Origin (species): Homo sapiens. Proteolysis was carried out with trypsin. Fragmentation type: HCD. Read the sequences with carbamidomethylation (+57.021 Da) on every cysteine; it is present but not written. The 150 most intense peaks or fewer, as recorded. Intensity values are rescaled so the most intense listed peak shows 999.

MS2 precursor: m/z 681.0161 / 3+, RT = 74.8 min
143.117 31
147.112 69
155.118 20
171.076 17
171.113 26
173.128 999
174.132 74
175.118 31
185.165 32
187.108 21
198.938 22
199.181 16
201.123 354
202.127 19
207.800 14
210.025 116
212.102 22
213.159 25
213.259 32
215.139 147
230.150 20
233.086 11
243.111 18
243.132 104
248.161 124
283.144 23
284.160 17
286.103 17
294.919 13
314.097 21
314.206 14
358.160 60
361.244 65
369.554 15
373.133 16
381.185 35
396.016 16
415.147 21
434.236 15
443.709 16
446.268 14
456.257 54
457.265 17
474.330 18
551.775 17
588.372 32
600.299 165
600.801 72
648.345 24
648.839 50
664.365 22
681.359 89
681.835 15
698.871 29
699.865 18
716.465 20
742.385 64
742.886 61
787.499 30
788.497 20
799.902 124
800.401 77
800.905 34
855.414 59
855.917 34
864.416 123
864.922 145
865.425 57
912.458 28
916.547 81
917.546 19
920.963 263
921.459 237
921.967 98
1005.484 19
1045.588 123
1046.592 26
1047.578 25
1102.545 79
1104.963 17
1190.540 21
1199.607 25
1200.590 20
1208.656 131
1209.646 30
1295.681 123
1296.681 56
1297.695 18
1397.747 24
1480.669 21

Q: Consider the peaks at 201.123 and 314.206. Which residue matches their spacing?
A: Taking the difference yields 113.083, in agreement with leucine or isoleucine (L/I), residue mass 113.084.

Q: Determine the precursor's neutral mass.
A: The expression (m/z − 1.00728) × 3 evaluates to 2040.026 Da.

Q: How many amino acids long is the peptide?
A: 18 amino acid residues.

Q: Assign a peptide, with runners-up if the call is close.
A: TVLEN[Deamidated]STSYEEAKNLLTK
Match confidence: 99%

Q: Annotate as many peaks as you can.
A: 147.112 y1 | 173.128 a2 | 174.132 a2 isotope | 185.165 VL-28 internal | 201.123 b2 | 202.127 b2 isotope | 213.159 VL internal | 215.139 LT internal | 230.150 y2-18 | 243.132 LE internal | 248.161 y2 | 314.206 b3 | 358.160 LEN[Deamidated] internal | 361.244 y3 | 474.330 y4 | 588.372 y5 | 648.345 y11^2 | 698.871 y12^2 | 716.465 y6 | 742.385 y13^2 | 742.886 y13^2 isotope | 787.499 y7 | 788.497 y7 isotope | 799.902 y14^2 | 800.401 y14^2 isotope | 800.905 y14^2 2nd isotope | 855.414 y15-18^2 | 855.917 y15-18^2 isotope | 864.416 y15^2 | 864.922 y15^2 isotope | 865.425 y15^2 2nd isotope | 912.458 y16-17^2 | 916.547 y8 | 917.546 y8 isotope | 920.963 y16^2 | 921.459 y16^2 isotope | 921.967 y16^2 2nd isotope | 1045.588 y9 | 1046.592 y9 isotope | 1208.656 y10 | 1295.681 y11 | 1296.681 y11 isotope | 1297.695 y11 2nd isotope

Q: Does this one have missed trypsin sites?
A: 1 missed, following K13.

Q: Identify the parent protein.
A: Acid ceramidase (ASAH1, Q13510), residues 255 to 272.